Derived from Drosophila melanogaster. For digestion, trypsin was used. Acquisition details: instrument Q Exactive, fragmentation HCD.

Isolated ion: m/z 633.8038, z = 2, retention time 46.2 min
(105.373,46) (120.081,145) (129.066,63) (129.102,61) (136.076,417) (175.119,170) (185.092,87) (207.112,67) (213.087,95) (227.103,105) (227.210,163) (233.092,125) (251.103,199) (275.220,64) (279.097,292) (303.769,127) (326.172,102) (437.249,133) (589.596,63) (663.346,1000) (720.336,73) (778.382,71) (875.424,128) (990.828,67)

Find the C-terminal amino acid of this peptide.
Arginine (R)

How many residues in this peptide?
A total of 10 residues.

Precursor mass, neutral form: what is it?
1265.593 Da, the result of (m/z minus 1.00728) times 2.

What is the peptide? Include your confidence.
YDLPDPEVYR
ID confidence: very high, 99%
Close rivals: none

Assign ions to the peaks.
ion	m/z
y5	663.35
imm Y	136.08
b2	279.10
a2	251.10
y1	175.12
y3	437.25
y7	875.42
int. PE	227.10
int. DLP	326.17
int. PD	213.09
int. PD-CO	185.09

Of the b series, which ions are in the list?
b2.

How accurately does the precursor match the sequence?
The m/z calculates to 633.8037, so the error is +0.2 ppm.